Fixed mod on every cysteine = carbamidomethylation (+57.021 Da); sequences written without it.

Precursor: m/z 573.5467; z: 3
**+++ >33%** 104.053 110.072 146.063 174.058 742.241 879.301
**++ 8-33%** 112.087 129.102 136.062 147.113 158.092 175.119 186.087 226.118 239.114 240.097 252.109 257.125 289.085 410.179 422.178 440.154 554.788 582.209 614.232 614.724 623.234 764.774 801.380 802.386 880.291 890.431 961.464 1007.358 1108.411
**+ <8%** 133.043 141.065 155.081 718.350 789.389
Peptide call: [Acetyl]-MDANHTQHCCCSR
Est. probability: 99%
Next best: none in contention
Mods: acetylation on the N-terminus
Elemental formula: C63H99N25O24S4
Matched intensity: 74%
Backbone bonds with an ion: 10 of 12
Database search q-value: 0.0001
Protein: UDP-glucose 6-dehydrogenase (NCU08228, Q7S3L5)
Order taken from the database: A3-N4, C11-S12
Fragment assignments: imm H = 110.072 | a1 = 146.063 | imm M = 104.053 | y5 = 742.241 | b1 = 174.058 | y6 = 879.301 | y1-NH3 = 158.092 | int. AN = 186.087 | y1 = 175.119 | y8 = 1108.411 | b2 = 289.085 | y4 = 582.209 | y7 = 1007.358 | y9-H2O++ = 614.232 | y6++ = 440.154 | y9++ = 623.234 | y3 = 422.178 | int. NH = 252.109 | y9-NH3++ = 614.724 | int. HT = 239.114 | imm R-NH3 = 112.087 | y12-NH3++ = 764.774 | imm C(cam) = 133.043

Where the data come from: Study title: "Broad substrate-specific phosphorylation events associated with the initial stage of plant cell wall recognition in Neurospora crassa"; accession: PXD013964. Species: Neurospora crassa. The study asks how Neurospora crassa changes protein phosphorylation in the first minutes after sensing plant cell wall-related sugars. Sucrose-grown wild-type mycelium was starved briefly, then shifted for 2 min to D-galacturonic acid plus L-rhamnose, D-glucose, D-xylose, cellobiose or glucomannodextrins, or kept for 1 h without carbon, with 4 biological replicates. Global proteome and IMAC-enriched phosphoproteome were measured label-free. Experimental condition: strain: FGSC 2489; genotype: wild type; medium: Vogel's salts, pre-grown on 2% sucrose; treatment: glucomannodextrins; dose: 2 mM; time: 2 minute. Digestion was done with trypsin. Instrument = Q Exactive.